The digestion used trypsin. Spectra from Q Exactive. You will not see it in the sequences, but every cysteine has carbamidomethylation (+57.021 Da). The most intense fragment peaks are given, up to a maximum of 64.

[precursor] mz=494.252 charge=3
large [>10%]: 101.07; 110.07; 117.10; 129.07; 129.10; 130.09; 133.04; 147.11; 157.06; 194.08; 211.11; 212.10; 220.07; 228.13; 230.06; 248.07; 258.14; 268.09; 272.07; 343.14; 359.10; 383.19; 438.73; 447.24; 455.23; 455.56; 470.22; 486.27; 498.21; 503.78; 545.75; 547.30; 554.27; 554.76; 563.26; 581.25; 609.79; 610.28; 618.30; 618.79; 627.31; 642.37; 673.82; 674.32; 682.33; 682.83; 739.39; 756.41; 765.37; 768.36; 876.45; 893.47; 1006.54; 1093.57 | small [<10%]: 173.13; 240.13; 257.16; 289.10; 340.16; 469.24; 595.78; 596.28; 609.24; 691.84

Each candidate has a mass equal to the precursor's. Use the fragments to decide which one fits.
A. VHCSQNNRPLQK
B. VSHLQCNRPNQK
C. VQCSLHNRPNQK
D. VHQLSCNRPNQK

Answer: C, VQCSLHNRPNQK. Matches (b and y ions) = 1 for A, 4 for B, 12 for C and 4 for D.

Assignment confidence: 0.99
Identified fragments:
  101.07 imm. Q
  110.07 imm. H
  129.10 y1-H2O
  130.09 y1-NH3
  133.04 imm. C(cam)
  147.11 y1
  211.11 b2-NH3
  212.10 internal-PN
  220.07 internal-CS-CO
  228.13 b2
  230.06 internal-CS-H2O
  248.07 internal-CS
  257.16 y2-H2O
  258.14 y2-NH3
  289.10 internal-QC
  340.16 internal-PNQ
  438.73 y7-NH3^2+
  447.24 y7^2+
  469.24 y4-NH3
  486.27 y4
  498.21 internal-CSLH
  503.78 y8^2+
  547.30 y9^2+
  618.79 y10-NH3^2+
  627.31 y10^2+
  642.37 y5
  682.33 y11-H2O^2+
  682.83 y11-NH3^2+
  739.39 y6-NH3
  756.41 y6
  876.45 y7-NH3
  893.47 y7
  1006.54 y8
  1093.57 y9